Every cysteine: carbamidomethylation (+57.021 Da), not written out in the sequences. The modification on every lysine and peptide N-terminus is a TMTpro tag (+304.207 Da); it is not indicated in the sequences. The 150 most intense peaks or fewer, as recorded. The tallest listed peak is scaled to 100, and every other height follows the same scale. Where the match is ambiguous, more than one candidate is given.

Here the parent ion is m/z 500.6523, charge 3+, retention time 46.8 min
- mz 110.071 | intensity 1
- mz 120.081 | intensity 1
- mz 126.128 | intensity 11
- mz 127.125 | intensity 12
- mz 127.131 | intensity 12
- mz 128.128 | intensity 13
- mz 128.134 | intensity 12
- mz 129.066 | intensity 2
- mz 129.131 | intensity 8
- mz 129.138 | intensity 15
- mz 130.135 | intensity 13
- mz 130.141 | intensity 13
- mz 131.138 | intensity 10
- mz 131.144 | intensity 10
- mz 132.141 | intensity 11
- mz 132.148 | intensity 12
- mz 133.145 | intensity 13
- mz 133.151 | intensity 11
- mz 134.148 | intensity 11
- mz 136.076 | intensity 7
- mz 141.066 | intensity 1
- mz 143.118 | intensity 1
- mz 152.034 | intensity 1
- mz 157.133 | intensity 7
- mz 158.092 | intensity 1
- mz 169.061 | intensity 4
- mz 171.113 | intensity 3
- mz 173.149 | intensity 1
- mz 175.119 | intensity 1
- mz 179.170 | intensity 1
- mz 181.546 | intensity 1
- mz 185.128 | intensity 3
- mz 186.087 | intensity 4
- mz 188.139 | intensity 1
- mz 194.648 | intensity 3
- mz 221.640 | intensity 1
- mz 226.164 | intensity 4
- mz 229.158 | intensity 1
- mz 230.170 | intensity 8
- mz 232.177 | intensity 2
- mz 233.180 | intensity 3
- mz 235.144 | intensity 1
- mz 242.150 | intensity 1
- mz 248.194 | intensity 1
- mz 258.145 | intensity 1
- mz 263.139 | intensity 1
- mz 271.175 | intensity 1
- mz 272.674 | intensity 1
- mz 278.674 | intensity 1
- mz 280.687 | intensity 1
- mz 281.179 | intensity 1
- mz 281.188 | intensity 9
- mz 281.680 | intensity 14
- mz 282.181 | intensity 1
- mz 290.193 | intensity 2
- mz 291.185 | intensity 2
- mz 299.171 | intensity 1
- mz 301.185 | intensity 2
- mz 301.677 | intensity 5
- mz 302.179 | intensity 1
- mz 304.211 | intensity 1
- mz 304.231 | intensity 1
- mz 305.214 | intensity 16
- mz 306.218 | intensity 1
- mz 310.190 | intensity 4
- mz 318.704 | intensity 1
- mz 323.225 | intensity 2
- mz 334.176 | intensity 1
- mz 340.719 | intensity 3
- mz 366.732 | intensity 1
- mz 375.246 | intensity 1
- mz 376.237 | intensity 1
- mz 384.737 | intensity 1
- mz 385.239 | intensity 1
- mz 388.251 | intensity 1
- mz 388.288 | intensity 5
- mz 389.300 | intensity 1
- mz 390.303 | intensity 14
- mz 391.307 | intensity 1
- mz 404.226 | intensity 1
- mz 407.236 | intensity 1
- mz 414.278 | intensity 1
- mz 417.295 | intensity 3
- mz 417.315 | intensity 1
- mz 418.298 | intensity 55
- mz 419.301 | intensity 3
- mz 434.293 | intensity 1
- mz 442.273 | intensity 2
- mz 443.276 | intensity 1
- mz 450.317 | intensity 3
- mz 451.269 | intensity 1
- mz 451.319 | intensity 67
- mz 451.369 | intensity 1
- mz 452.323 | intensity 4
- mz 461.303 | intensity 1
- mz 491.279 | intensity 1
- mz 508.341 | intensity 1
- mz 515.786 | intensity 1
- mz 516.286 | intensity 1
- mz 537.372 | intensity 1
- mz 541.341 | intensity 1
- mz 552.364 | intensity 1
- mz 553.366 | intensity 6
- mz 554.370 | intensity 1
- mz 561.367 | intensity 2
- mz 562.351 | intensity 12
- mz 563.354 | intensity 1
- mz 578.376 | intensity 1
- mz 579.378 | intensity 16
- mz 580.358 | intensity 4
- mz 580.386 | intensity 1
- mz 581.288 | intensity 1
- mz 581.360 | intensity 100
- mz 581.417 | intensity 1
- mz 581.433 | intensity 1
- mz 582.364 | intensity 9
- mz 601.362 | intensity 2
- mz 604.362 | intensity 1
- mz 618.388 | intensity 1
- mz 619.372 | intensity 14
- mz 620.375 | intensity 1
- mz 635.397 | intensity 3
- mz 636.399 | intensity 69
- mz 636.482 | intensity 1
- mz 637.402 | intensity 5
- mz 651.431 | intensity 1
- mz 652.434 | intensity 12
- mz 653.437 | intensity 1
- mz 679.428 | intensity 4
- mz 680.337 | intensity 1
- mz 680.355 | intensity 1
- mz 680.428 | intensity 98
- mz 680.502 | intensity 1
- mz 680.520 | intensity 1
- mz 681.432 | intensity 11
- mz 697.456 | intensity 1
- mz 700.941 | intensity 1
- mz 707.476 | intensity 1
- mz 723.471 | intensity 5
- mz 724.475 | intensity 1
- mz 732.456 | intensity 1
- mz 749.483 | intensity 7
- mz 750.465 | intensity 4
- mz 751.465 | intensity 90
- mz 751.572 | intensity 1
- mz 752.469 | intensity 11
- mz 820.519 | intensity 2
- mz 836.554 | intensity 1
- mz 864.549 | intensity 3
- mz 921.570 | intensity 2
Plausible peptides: {"IYVAIGQK": 0.99}
Modified residues: only the fixed ones
Mass error: -1.2 ppm
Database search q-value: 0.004
From protein: ATP synthase F(1) complex subunit alpha, mitochondrial (Atp5f1a, Q03265)
Protein's organism: Mus musculus
Precursor neutral mass: 1498.935 Da
Specificity: one end was not made by the enzyme
Stretches of unproven order: none
Labelled peaks:
581.360  b2
680.428  b3
751.465  b4
636.399  y3
451.319  y1
418.298  b1
579.378  y2
305.214  intact tag
129.138  reporter ion
281.680  y2-NH3²⁺
619.372  y3-NH3
390.303  a1
130.135  reporter ion
130.141  reporter ion
128.128  reporter ion
133.145  reporter ion
562.351  y2-NH3
128.134  reporter ion
127.131  reporter ion
127.125  reporter ion
132.148  reporter ion
652.434  a3
134.148  reporter ion
126.128  reporter ion
132.141  reporter ion
752.469  b4 isotope
133.151  reporter ion
681.432  b3 isotope
131.144  reporter ion
131.138  reporter ion
582.364  b2 isotope
129.131  reporter ion
136.076  imm. Y
749.483  y4
157.133  internal-AI-CO
553.366  a2
637.402  y3 isotope
723.471  a4
186.087  internal-GQ
226.164  y1²⁺
452.323  y1 isotope
310.190  y3-NH3²⁺
185.128  internal-AI
419.301  b1 isotope
171.113  internal-VA
864.549  b5
561.367  y2-H2O
820.519  y5
290.193  y2²⁺
921.570  b6
618.388  y3-H2O
653.437  a3 isotope
282.181  y2-NH3²⁺ isotope
299.171  internal-IGQ
620.375  y3-NH3 isotope
563.354  y2-NH3 isotope
836.554  a5
143.118  internal-VA-CO
242.150  internal-AIG
724.475  a4 isotope
391.307  a1 isotope
732.456  y4-NH3
318.704  y3²⁺
554.370  a2 isotope
434.293  y1-NH3
306.218  intact tag isotope
263.139  internal-YV
158.092  internal-GQ-CO
375.246  y4²⁺
580.386  y2 isotope
235.144  internal-YV-CO
366.732  y4-NH3²⁺
334.176  internal-YVA

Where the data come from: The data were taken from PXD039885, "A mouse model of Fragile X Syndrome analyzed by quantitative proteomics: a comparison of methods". Sample species: Mus musculus. The sample: material: cerebellum; tmt mix: wild type and Fmr1 knockout. Proteolysis: trypsin. Fragment spectra were generated by HCD and measured on Orbitrap Eclipse.